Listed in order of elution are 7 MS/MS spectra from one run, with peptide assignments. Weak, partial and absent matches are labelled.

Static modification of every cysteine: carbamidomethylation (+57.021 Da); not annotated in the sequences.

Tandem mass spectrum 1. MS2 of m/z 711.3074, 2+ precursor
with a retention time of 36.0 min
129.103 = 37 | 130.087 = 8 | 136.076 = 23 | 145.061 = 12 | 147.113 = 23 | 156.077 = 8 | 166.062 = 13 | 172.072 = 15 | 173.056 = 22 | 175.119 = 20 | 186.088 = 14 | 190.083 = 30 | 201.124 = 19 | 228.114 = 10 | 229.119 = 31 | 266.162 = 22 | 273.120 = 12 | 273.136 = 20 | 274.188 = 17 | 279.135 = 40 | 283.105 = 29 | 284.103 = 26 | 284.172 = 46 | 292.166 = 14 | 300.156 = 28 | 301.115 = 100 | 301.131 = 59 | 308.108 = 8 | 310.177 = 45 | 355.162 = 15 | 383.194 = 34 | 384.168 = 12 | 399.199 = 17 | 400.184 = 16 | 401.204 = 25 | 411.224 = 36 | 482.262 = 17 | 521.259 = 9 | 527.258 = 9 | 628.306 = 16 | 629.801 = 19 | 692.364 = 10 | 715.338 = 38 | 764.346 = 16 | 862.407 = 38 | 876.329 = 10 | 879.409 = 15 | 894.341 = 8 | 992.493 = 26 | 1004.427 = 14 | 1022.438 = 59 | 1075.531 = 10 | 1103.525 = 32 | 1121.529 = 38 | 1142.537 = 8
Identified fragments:
* 147.11 = y1 +K
* 284.17 = y2 +H
* 399.20 = y3 +D
* 527.26 = y4 +Q
* 628.31 = y5 +T
* 715.34 = y6 +S
* 862.41 = y7 +F
* 1022.44 = y8 +C
* 173.06 = b2 +N[Deamidated]G
* 301.12 = b3 +Q
* 400.18 = b4 +V
* 129.10 = y1-H2O
* 130.09 = y1-NH3
* 266.16 = y2-H2O
* 1004.43 = y8-H2O
* 283.11 = b3-H2O
* 145.06 = a2
* 273.12 = a3
Sequence: N[Deamidated]GQVCFSTQDHK
Confidence: probable, 90%
Other contenders: NGQ[Deamidated]VCFSTQDHK (unlikely, 5%)
The site of the modification is ambiguous.

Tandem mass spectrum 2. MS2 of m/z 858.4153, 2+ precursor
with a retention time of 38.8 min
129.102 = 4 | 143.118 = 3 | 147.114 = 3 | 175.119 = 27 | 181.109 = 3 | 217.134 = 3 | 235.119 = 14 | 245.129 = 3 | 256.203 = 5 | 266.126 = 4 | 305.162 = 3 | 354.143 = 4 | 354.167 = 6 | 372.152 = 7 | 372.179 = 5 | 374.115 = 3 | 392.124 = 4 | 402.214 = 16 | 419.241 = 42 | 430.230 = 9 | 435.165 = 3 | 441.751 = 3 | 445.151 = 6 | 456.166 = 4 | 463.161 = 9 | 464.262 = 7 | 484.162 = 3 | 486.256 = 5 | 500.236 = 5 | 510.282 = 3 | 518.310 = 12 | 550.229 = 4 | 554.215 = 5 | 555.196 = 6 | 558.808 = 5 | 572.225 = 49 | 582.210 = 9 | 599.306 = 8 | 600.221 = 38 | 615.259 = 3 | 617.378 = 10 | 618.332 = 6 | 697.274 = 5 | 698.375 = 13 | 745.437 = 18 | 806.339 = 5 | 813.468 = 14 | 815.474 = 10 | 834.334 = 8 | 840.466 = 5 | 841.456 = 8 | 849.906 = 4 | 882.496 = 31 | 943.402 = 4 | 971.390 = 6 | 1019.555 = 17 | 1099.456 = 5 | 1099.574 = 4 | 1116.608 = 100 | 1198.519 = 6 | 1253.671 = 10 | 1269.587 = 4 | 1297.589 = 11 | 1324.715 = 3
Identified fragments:
* 175.12 = y1 +R
* 419.24 = y3 +PF
* 518.31 = y4 +V
* 617.38 = y5 +V
* 745.44 = y6 +Q
* 882.50 = y7 +H
* 441.75 = y7²⁺
* 1019.56 = y8 +H
* 510.28 = y8²⁺
* 1116.61 = y9 +P
* 558.81 = y9²⁺
* 1253.67 = y10 +H
* 1324.72 = y11 +A
* 392.12 = b4
* 463.16 = b5 +A
* 600.22 = b6 +H
* 697.27 = b7 +P
* 834.33 = b8 +H
* 971.39 = b9 +H
* 1099.46 = b10 +Q
* 550.23 = b10²⁺
* 1198.52 = b11 +V
* 1297.59 = b12 +V
* 305.16 = y2-NH3
* 402.21 = y3-NH3
* 1099.57 = y9-NH3
* 374.12 = b4-H2O
* 445.15 = b5-H2O
* 582.21 = b6-H2O
* 435.17 = a5
* 572.23 = a6
* 806.34 = a8
* 943.40 = a9
* 1269.59 = a12
* 849.91 = parent-NH3²⁺
* 217.13 = internal PF-CO
* 235.12 = internal HP
* 245.13 = internal PF
* 266.13 = internal HQ
* 372.18 = internal HPH
* 456.17 = internal SCAH
* 464.26 = internal HQVV
* 500.24 = internal PHHQ
* 599.31 = internal PHHQV
* 698.38 = internal PHHQVV
Sequence: SGSCAHPHHQVVPFR
Confidence: confident, 99%

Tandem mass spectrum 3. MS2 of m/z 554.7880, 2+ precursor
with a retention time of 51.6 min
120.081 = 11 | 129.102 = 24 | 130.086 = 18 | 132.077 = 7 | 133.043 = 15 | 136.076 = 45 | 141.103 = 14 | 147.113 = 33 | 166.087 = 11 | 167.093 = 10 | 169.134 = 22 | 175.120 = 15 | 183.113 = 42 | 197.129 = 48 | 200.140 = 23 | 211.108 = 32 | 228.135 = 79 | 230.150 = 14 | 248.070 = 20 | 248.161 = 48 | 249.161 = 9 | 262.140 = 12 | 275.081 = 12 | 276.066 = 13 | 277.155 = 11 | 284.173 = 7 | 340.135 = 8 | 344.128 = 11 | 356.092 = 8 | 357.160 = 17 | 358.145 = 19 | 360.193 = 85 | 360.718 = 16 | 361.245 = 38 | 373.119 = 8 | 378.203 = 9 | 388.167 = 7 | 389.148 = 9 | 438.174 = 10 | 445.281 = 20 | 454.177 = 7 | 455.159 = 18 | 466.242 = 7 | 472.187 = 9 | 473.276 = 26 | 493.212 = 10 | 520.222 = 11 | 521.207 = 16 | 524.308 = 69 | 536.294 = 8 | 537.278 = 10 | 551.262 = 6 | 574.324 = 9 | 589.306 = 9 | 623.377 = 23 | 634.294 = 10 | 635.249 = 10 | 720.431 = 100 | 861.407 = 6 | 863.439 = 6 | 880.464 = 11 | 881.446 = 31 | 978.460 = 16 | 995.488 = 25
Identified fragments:
* 147.11 = y1 +K
* 248.16 = y2 +T
* 361.25 = y3 +I
* 524.31 = y4 +Y
* 623.38 = y5 +V
* 720.43 = y6 +P
* 360.72 = y6²⁺
* 880.46 = y7 +C
* 995.49 = y8 +N[Deamidated]
* 389.15 = b3 +IN[Deamidated]C
* 129.10 = y1-H2O
* 130.09 = y1-NH3
* 230.15 = y2-H2O
* 863.44 = y7-NH3
* 978.46 = y8-NH3
* 211.11 = b2-H2O
* 357.16 = internal CPV
* 360.19 = internal PVY
* 373.12 = internal N[Deamidated]CP
* 378.20 = internal YIT
* 472.19 = internal N[Deamidated]CPV
* 473.28 = internal PVYI
* 520.22 = internal CPVY
* 574.32 = internal PVYIT
* 133.04 = immonium C(cam)
* 136.08 = immonium Y
Sequence: IN[Deamidated]CPVYITK
Confidence: confident, 99%

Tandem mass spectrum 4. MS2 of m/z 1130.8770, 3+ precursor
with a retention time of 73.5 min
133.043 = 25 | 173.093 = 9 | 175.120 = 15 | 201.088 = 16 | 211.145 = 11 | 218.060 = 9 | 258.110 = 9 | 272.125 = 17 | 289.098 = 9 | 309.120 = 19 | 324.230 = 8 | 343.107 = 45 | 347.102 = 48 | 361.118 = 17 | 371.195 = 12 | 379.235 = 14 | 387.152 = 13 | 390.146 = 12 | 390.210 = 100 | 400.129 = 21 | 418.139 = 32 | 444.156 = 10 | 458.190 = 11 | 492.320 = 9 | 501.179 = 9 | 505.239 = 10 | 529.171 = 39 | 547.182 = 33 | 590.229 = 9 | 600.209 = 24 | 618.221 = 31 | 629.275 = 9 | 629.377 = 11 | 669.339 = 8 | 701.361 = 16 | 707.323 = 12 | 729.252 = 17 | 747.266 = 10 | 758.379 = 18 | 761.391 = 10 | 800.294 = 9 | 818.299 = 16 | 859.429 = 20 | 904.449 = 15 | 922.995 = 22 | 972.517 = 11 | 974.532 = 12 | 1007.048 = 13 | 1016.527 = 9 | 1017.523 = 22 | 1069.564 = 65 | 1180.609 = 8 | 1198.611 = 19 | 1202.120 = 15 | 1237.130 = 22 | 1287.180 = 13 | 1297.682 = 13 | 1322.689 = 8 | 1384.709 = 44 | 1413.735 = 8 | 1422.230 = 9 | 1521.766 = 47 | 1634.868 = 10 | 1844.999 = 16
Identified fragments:
* 175.12 = y1 +R
* 390.21 = y4 +GGT
* 505.24 = y5 +D
* 701.36 = y7 +PV
* 758.38 = y8 +G
* 859.43 = y9 +T
* 972.52 = y10 +L
* 1069.56 = y11 +P
* 1198.61 = y12 +E
* 1297.68 = y13 +V
* 1384.71 = y14 +S
* 1521.77 = y15 +H
* 761.39 = y15²⁺
* 1634.87 = y16 +I
* 1845.00 = y18 +PL
* 923.00 = y18²⁺
* 1007.05 = y20²⁺ +PA
* 1237.13 = y24²⁺
* 1422.23 = y28²⁺
* 201.09 = b2 +EA
* 361.12 = b3 +C
* 418.14 = b4 +G
* 547.18 = b5 +E
* 618.22 = b6 +A
* 747.27 = b7 +E
* 818.30 = b8 +A
* 1180.61 = y12-H2O
* 343.11 = b3-H2O
* 400.13 = b4-H2O
* 529.17 = b5-H2O
* 600.21 = b6-H2O
* 729.25 = b7-H2O
* 800.29 = b8-H2O
* 173.09 = a2
* 390.15 = a4
* 590.23 = a6
* 211.15 = internal PL
* 218.06 = internal CG
* 258.11 = internal GEA
* 272.13 = internal AEA
* 289.10 = internal QC
* 324.23 = internal PLI
* 347.10 = internal CGE
* 371.20 = internal AEAV
* 379.24 = internal PAPL
* 387.15 = internal GEAE
* 492.32 = internal PAPLI
* 629.38 = internal PAPLIH
* 133.04 = immonium C(cam)
Sequence: EACGEAEAVATQCPAPLIHSVEPLTGPVDGGTR selected as M+1
Confidence: probable, 90%

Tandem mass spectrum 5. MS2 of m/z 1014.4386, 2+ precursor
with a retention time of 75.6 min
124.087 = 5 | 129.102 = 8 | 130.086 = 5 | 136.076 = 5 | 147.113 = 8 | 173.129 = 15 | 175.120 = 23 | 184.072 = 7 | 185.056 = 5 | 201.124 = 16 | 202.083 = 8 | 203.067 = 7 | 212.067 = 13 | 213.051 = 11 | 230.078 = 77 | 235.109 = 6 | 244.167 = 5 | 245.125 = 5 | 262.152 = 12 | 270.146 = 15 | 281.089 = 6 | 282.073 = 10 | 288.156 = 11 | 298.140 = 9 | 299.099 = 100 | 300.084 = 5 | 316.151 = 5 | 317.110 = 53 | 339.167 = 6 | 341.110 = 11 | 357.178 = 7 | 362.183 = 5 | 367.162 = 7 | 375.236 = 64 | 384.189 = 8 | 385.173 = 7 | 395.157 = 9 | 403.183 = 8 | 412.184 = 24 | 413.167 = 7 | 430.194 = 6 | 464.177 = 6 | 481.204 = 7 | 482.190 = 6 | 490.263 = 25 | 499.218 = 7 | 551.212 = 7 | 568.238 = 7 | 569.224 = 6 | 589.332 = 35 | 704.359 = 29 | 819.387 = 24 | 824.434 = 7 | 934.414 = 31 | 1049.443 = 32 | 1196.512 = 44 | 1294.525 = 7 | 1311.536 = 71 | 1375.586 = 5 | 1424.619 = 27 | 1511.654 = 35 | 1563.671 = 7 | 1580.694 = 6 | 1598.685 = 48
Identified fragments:
* 175.12 = y1 +R
* 262.15 = y2 +S
* 375.24 = y3 +L
* 490.26 = y4 +D
* 589.33 = y5 +V
* 704.36 = y6 +D
* 819.39 = y7 +D
* 934.41 = y8 +D
* 1049.44 = y9 +D
* 1196.51 = y10 +F
* 1311.54 = y11 +D
* 1424.62 = y12 +L
* 1511.65 = y13 +S
* 1598.69 = y14 +S
* 230.08 = b2 +ND
* 317.11 = b3 +S
* 430.19 = b4 +L
* 245.13 = y2-NH3
* 212.07 = b2-H2O
* 213.05 = b2-NH3
* 299.10 = b3-H2O
* 300.08 = b3-NH3
* 412.18 = b4-H2O
* 413.17 = b4-NH3
* 499.22 = b5-H2O
* 202.08 = a2
* 173.13 = internal SL-CO
* 185.06 = internal DS-H2O
* 201.12 = internal SL
* 203.07 = internal DS
* 270.15 = internal SLS-H2O
* 288.16 = internal SLS
* 298.14 = internal DSL-H2O
* 316.15 = internal DSL
* 403.18 = internal DSLS
Sequence: NDSLSSLDFDDDDVDLSR
Confidence: confident, 99%

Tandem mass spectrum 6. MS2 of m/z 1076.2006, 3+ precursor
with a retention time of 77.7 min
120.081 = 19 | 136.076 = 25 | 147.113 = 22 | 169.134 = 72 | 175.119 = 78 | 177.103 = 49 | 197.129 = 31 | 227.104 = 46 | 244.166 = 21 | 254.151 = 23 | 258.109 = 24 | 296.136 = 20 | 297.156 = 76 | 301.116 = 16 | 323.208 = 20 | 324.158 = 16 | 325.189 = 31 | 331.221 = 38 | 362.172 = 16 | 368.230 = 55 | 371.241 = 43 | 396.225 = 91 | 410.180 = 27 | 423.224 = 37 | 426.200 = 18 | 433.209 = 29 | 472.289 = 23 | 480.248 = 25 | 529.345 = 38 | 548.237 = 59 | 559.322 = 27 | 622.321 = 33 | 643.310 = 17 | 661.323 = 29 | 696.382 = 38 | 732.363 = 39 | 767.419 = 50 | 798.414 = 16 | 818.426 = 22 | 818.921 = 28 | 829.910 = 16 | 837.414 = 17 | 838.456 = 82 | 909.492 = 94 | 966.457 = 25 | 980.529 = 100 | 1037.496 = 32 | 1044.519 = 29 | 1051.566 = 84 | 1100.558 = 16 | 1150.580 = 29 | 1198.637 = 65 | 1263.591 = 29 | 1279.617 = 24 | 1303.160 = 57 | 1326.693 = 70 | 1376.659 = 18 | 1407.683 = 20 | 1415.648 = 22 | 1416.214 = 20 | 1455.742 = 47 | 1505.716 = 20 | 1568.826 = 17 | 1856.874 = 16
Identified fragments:
* 175.12 = y1 +R
* 371.24 = y3 +PV
* 472.29 = y4 +T
* 559.32 = y5 +S
* 696.38 = y6 +H
* 767.42 = y7 +A
* 838.46 = y8 +A
* 909.49 = y9 +A
* 980.53 = y10 +A
* 1051.57 = y11 +A
* 1198.64 = y12 +F
* 1326.69 = y13 +Q
* 1455.74 = y14 +E
* 1568.83 = y15 +L
* 1303.16 = y24²⁺
* 1416.21 = y26²⁺ +PE
* 297.16 = b4
* 396.23 = b5 +V
* 622.32 = b7 +PE
* 829.91 = b16²⁺
* 1407.68 = y26-NH3²⁺
* 798.41 = b9-H2O
* 368.23 = a5
* 169.13 = internal PV-CO
* 197.13 = internal PV
* 227.10 = internal PE
* 258.11 = internal Q[Deamidated]Q
* 296.14 = internal AHS
* 323.21 = internal PPK
* 324.16 = internal PEP
* 325.19 = internal GAPV
* 423.22 = internal PVPE
* 120.08 = immonium F
Sequence: AGAPVPEPPKEEQ[Deamidated]QQALEQFAAAAAHSTPVR
Confidence: unlikely, 35%
Other contenders: AGAPVPEPPKEEQQ[Deamidated]QALEQFAAAAAHSTPVR (unlikely, 35%); AGAPVPEPPKEEQQQ[Deamidated]ALEQFAAAAAHSTPVR (unlikely, 20%)
The site of the modification is ambiguous.

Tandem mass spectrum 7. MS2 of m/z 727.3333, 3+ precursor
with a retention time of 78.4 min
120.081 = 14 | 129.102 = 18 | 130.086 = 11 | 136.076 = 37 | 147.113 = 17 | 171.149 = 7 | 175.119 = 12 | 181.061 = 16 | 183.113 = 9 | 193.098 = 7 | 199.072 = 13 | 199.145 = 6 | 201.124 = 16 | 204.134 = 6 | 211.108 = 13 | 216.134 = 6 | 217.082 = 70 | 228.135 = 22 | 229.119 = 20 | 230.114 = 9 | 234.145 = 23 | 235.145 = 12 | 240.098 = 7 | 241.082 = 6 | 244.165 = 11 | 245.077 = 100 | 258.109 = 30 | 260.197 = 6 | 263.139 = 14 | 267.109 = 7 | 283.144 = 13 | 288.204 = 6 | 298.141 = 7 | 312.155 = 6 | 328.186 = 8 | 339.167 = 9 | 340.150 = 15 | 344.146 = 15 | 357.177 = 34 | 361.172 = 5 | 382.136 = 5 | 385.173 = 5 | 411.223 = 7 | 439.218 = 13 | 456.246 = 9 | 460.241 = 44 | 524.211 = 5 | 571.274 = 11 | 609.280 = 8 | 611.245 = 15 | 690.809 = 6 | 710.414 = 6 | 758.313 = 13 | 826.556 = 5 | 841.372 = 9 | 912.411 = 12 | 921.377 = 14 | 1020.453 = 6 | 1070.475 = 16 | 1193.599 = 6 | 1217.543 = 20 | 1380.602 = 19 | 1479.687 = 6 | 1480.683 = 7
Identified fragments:
* 147.11 = y1 +K
* 234.15 = y2 +S
* 460.24 = y4 +PE
* 841.37 = y7 +DHE
* 912.41 = y8 +A
* 1070.48 = y10 +SA
* 1217.54 = y11 +F
* 609.28 = y11²⁺
* 1380.60 = y12 +Y
* 690.81 = y12²⁺
* 1479.69 = y13 +V
* 245.08 = b2 +DE
* 344.15 = b3 +V
* 129.10 = y1-H2O
* 130.09 = y1-NH3
* 216.13 = y2-H2O
* 571.27 = y5-H2O
* 217.08 = a2
* 171.15 = internal VV-CO
* 199.15 = internal VV
* 201.12 = internal EV-CO
* 211.11 = internal EV-H2O
* 228.14 = internal VQ
* 229.12 = internal EV
* 230.11 = internal SAA
* 235.15 = internal VY-CO
* 240.10 = internal QE-H2O
* 258.11 = internal QE
* 263.14 = internal VY
* 267.11 = internal HE
* 328.19 = internal EVV
* 339.17 = internal EVQ-H2O
* 357.18 = internal EVQ
* 382.14 = internal DHE
* 456.25 = internal VQEV
* 120.08 = immonium F
* 136.08 = immonium Y
* 1480.68 = y13 M+1
Sequence: DEVQEVVYFSAADHEPESK selected as M+1
Confidence: probable, 90%

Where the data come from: The sample under study is from Homo sapiens. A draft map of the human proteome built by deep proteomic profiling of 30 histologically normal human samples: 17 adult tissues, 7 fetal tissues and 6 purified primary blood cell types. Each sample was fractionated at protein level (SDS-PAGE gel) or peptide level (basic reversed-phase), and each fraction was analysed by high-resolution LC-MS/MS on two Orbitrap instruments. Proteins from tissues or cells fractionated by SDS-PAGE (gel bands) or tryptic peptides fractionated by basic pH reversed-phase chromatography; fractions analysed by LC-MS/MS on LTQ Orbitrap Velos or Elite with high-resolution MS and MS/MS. Sample details: clinical group: histologically normal; time: fetal; material: brain; extract: basic reversed-phase peptide fractionation; method: basic reversed-phase fractionation, LTQ Orbitrap Elite; fraction: 07. Protein digestion was performed with trypsin. The fragments were produced by HCD.